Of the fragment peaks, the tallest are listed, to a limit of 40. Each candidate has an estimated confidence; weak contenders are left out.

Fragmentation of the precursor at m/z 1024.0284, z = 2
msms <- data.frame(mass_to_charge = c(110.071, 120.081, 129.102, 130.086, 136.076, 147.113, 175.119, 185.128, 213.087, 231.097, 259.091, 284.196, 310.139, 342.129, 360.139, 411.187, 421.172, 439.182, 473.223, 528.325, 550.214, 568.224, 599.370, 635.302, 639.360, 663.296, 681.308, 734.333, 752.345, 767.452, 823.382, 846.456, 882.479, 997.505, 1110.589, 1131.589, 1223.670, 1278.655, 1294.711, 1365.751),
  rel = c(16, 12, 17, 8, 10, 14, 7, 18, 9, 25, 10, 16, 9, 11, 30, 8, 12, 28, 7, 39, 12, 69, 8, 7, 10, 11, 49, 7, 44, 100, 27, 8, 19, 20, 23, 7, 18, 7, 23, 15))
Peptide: IAVIENEFGEVGIDDSLVK
Reliability: fairly confident, 90%
Also possible: none close
Modified residues: none; Elemental formula: C91H147N21O32; Calculated monoisotopic mass: 2046.0521 Da; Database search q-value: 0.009; Stretches of unproven order: I1-A2, I4-E7, G9-V11, G12-V18
Fragment annotation: 147.11 -> y1 | 846.46 -> y8 | 1131.59 -> y11 | 1278.66 -> y12 | 185.13 -> b2 | 284.20 -> b3 | 129.10 -> y1-H2O | 130.09 -> y1-NH3 | 120.08 -> F immonium

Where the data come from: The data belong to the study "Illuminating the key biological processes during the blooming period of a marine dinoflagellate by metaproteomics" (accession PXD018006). Species: Prorocentrum donghaiense. Conditions of this sample: material: cells (field phytoplankton); setting: coastal sea, dinoflagellate bloom area; extract: tryptic peptides, high-pH reversed-phase fraction. Digestion enzyme: trypsin. Instrument: Q Exactive HF (fragmentation by HCD).